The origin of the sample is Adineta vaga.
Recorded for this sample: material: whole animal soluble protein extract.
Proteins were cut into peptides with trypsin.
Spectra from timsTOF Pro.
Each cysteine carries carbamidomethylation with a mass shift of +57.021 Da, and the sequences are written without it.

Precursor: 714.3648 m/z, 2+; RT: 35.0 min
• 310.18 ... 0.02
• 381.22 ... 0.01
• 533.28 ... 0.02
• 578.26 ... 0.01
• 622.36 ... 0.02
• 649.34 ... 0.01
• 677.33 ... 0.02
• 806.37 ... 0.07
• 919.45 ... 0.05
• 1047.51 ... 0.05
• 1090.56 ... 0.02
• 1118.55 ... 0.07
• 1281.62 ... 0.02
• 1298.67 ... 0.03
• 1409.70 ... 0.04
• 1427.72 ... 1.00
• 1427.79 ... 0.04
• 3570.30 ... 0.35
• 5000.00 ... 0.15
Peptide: ERYEREIAAYK
Estimated confidence: highly likely
Modifications: none
Formula: C63H98N18O20
Calculated mass: 1426.7205 Da
Mass error: -3.8 ppm
Protein match: HMG box domain-containing protein (BJG266_LOCUS40119, A0A815NX89)
Precursor neutral mass: 1426.715 Da
Ions assigned: 310.18 [y2], 381.22 [y3], 1298.67 [y10], 578.26 [b4], 1047.51 [b8], 1118.55 [b9], 1281.62 [b10], 1090.56 [a9], 1427.72 [precursor]